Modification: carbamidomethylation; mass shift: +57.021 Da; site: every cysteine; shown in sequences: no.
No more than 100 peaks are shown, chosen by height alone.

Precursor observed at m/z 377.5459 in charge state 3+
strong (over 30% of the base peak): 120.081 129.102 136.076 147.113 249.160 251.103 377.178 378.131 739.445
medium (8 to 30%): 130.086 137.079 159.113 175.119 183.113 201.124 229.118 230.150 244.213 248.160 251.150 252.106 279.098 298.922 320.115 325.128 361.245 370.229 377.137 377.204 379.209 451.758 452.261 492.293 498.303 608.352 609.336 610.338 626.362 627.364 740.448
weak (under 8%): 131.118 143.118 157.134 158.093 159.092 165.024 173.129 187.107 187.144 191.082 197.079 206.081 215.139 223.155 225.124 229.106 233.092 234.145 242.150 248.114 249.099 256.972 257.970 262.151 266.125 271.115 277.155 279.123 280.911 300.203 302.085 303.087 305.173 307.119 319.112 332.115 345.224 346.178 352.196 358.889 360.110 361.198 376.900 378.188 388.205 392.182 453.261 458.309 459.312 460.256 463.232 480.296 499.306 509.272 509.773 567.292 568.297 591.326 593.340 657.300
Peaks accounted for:
| m/z | ion |
|---|---|
| 147.113 | y1 |
| 248.160 | y2 |
| 361.245 | y3 |
| 498.303 | y4 |
| 626.362 | y5 |
| 739.445 | y6 |
| 370.229 | y6^2 |
| 451.758 | y7^2 |
| 509.272 | y8^2 |
| 229.118 | b2 |
| 392.182 | b3 |
| 129.102 | y1-H2O |
| 130.086 | y1-NH3 |
| 230.150 | y2-H2O |
| 480.296 | y4-H2O |
| 608.352 | y5-H2O |
| 609.336 | y5-NH3 |
| 305.173 | y5-NH3^2 |
| 201.124 | a2 |
| 352.196 | internal-HLT |
| 379.209 | internal-LQH |
| 492.293 | internal-LQHL |
| 136.076 | Y immonium |
| 137.079 | Y immonium 13C |
| 452.261 | y7^2 13C |
| 499.306 | y4 13C |
| 509.773 | y8^2 13C |
| 610.338 | y5-NH3 13C |
| 627.364 | y5 13C |
| 740.448 | y6 13C |
Match: LDYLQHLTK
P(correct): 99%
Mods: none | Monoisotopic mass: 1129.6132 Da | Mass error: +2.4 ppm | Matched intensity: 41% | Cleavages seen: 8 of 8 | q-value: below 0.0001 | Protein: F-BAR domain-containing protein (EHI_065490, B1N368) | Residues: 20-28 | Protein's organism: Entamoeba histolytica | Neutral mass: 1129.616 Da | Residues whose order the peaks leave open: none

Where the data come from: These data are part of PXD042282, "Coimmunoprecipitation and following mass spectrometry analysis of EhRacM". Origin (species): Entamoeba histolytica HM-1:IMSS. Sample conditions: strain: HM-1:IMSS; material: trophozoites; genotype: HA-EhRacM overexpression; treatment: DSP crosslinking; medium: BIS medium; extract: anti-HA co-immunoprecipitation eluate. Enzymatic digestion was performed using trypsin. The mass spectrometer was Orbitrap Fusion Lumos.